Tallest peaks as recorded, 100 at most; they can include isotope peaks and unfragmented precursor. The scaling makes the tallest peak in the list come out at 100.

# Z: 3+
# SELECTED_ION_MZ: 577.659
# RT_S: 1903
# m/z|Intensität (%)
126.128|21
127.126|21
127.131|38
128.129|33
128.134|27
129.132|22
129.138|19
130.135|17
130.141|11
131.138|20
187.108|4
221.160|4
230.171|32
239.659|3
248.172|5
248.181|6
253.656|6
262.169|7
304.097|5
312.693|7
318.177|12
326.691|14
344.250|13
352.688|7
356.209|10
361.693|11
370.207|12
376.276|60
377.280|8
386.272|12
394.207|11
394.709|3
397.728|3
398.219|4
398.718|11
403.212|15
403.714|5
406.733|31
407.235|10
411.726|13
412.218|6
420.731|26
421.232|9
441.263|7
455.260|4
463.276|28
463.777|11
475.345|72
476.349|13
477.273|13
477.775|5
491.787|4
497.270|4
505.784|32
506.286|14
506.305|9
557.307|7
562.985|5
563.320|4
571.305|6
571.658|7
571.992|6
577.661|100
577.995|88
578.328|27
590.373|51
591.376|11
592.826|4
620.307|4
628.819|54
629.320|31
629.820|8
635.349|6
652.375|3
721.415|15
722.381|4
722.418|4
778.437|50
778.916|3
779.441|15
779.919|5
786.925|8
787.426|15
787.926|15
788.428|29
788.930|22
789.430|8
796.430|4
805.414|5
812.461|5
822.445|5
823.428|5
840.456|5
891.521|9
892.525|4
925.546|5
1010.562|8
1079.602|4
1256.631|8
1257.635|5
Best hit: [TMT6plex]-RHESTLGMDVK[TMT6plex]
Probability correct: 0.99
PTMs: a TMT 6/10/11-plex tag on the N-terminus and a TMT 6/10/11-plex tag on K11; Formula: C68[13C]8H129N19[15N]2O22S; Matched intensity: 77%; Bonds covered: 10 of 10; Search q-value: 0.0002; Neutral mass: 1729.955 Da
Marked peaks:
mz,ion
126.13,reporter
127.13,reporter
127.13,reporter
128.13,reporter
128.13,reporter
129.13,reporter
129.14,reporter
130.14,reporter
130.14,reporter
131.14,reporter
230.17,tag ion
253.66,b2-17(2+)
262.17,b2(2+)
304.10,internal GMD
318.18,b3-17(2+)
326.69,b3(2+)
361.69,b4-17(2+)
370.21,b4(2+)
376.28,y1
377.28,y1 13C
386.27,b1
411.73,b5-18(2+)
412.22,b5-17(2+)
420.73,b5(2+)
421.23,b5(2+) 13C
475.35,y2
476.35,y2 13C
477.27,b6(2+)
477.78,b6(2+) 13C
497.27,b7-17(2+)
505.78,b7(2+)
506.29,b7(2+) 13C
506.31,b2-17
571.31,b8(2+)
571.66,prec-18(3+)
571.99,prec-18(3+) 13C
577.66,prec(3+)
578.00,prec(3+) 13C
578.33,prec(3+) 13C2
590.37,y3
591.38,y3 13C
620.31,b9-17(2+)
628.82,b9(2+)
629.32,b9(2+) 13C
629.82,b9(2+) 13C2
635.35,b3-17
652.38,b3
721.42,y4
722.38,b4-17
722.42,y4 13C
778.44,y5
779.44,y5 13C
812.46,a5
822.45,b5-18
823.43,b5-17
840.46,b5
891.52,y6
892.53,y6 13C
1010.56,b7
1079.60,y8
1256.63,b9
1257.64,b9 13C

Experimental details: Biological source: Drosophila melanogaster. Digest: trypsin. Acquisition details: instrument Orbitrap Fusion, fragmentation HCD.